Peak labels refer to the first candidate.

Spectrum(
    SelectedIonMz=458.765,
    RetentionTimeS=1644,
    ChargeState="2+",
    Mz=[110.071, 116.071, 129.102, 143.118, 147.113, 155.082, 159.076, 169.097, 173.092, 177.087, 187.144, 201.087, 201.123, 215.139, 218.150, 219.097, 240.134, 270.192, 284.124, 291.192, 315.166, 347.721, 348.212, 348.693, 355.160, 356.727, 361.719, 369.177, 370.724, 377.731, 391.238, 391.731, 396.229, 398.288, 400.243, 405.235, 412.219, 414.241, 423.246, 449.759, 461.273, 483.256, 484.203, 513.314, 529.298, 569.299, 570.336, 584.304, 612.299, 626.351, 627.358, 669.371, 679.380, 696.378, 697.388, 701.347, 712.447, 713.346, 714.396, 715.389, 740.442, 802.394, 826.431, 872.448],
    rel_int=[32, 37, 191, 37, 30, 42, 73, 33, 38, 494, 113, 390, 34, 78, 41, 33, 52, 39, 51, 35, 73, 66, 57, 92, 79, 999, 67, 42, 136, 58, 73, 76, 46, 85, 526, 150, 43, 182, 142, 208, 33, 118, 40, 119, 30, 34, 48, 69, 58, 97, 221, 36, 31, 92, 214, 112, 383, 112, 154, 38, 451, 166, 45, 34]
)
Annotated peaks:
y2-H2O: 159.08
y2: 177.09
b2: 270.19
y7-H2O²⁺: 315.17
b7-H2O²⁺: 361.72
b7²⁺: 370.72
b3: 398.29
b8-H2O²⁺: 405.24
b8²⁺: 414.24
precursor-H2O²⁺: 449.76
b4: 513.31
b5: 570.34
b6: 627.36
a7: 712.45
b7: 740.44
ID: RLKDGGLSA 99%
Mods: none | Chemical formula: C38H69N13O13 | Monoisotopic mass: 915.5138 Da | Cleavages seen: 7 of 8 | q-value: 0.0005 | Source protein: Histone-lysine N-methyltransferase SETD1B (SETD1B, Q9UPS6) | Residues: 226-234 | Taxon: Homo sapiens | Precursor neutral mass: 915.515 Da | Residues whose order the peaks leave open: R1-L2

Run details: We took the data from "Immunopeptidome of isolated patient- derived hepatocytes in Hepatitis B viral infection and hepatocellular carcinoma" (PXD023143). organism=Homo sapiens. The sample: extract: HLA-I bound peptides (immunoprecipitation). Protease treatment was omitted before the peptides were measured. Spectra were acquired by HCD fragmentation; the instrument was Orbitrap Fusion Lumos.